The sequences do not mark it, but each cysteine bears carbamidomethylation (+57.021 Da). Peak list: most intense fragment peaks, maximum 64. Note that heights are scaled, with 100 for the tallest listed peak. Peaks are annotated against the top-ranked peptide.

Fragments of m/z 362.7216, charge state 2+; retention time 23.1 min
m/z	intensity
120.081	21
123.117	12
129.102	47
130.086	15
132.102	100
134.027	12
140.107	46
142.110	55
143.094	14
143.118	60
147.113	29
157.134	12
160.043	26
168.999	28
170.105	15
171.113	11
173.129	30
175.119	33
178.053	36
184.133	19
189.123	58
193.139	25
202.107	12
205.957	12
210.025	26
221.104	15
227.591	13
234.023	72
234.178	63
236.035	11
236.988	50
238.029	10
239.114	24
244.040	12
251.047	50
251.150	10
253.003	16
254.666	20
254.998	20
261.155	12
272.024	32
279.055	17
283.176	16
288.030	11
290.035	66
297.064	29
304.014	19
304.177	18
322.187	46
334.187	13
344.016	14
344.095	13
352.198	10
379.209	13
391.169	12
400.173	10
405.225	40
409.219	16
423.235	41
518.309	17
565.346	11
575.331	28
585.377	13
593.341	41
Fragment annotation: y1 +L = 132.10 | y2 +G = 189.12 | b3 +ALH = 322.19 | b4 +T = 423.24 | b6 +LG = 593.34 | y2-H2O = 171.11 | b3-H2O = 304.18 | b4-H2O = 405.23 | b5-H2O = 518.31 | b6-H2O = 575.33 | a2 = 157.13 | a6 = 565.35 | int. LHT-H2O = 334.19 | int. LHT = 352.20 | int. HTLG = 409.22
Putative IDs:
1) ALHTLGL (0.90)
Formula: C33H57N9O9; Calculated mass: 723.4279 Da; Mass error: +1.0 ppm; Bond coverage: 4 of 6; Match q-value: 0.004; Protein: NACHT, LRR and PYD domains-containing protein 13 (NLRP13, Q86W25); Protein's organism: Homo sapiens; Precursor neutral mass: 723.429 Da; Cleavage: one end was not made by the enzyme

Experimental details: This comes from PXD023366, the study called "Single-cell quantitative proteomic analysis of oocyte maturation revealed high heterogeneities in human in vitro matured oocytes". Taxonomy: Homo sapiens. Sample details: material: oocyte (single cell); time: metaphase II; treatment: in vitro maturation. The proteins had been digested by trypsin. The instrument in this experiment was Q Exactive HF; ions were fragmented by HCD.